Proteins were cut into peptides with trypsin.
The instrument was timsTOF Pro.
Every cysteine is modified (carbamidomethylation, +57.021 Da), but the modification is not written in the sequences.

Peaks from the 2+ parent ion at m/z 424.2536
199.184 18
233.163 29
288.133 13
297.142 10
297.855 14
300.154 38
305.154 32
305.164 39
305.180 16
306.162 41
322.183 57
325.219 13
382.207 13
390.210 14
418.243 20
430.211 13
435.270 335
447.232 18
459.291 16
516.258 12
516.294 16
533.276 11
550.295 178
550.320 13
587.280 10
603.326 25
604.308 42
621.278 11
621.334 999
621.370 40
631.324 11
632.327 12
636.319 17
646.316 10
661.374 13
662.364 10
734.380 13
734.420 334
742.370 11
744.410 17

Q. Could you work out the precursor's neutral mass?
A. 846.493 Da, found by subtracting 1.00728 from the m/z and multiplying the difference by 2.

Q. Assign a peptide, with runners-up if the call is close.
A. IIADIFR (0.99)

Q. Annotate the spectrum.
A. y5 621.33, y3 435.27, y6 734.42, y4 550.30, y2 322.18, y5-NH3 604.31, y2-NH3 305.16, int. IAD 300.15, y5-H2O 603.33, y3-NH3 418.24, a2 199.18, y4-NH3 533.28

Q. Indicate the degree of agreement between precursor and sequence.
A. Theoretical m/z 424.2554; mass error -4.4 ppm.

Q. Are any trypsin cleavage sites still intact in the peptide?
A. No missed cleavages.

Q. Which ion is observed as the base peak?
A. Ion y5 is the peak at m/z 621.334: the last 5 residues (ADIFR), charge 1+.

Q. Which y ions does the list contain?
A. y2, y3, y4, y5 and y6.